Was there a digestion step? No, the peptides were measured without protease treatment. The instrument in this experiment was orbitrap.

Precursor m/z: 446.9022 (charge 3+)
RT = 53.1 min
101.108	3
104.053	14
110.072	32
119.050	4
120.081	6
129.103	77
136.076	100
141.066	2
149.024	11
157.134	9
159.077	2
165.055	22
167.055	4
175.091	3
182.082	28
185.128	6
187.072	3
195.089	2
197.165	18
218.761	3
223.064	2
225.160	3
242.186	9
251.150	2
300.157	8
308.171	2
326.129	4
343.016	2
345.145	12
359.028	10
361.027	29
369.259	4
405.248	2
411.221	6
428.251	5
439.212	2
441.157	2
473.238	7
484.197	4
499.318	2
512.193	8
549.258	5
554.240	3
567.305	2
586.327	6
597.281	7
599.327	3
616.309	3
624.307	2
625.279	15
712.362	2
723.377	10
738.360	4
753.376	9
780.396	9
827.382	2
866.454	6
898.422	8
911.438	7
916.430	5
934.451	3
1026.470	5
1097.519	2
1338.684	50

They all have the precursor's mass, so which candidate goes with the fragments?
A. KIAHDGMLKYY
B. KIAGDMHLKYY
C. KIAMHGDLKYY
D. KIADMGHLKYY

KIADMGHLKYY, labeled D.

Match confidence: 99%
Annotated peaks:
a1 101.108
Imm-M 104.053
Imm-H 110.072
Imm-Y 136.076
internal IA-CO 157.134
internal AD-CO 159.077
y1 182.082
internal IA 185.128
internal AD 187.072
internal GH 195.089
b2-NH3 225.160
b2 242.186
internal HL 251.150
internal IAD 300.157
internal GHL 308.171
internal MGH 326.129
y2 345.145
internal LKY 405.248
b4-NH3 411.221
b4 428.251
internal MGHL 439.212
internal DMGH 441.157
y3 473.238
y9^2+ 549.258
y4 586.327
y10-NH3^2+ 597.281
b6 616.309
y5 723.377
b7 753.376
y6 780.396
b8 866.454
y7 911.438
y8 1026.470
y9 1097.519
precursor 1338.684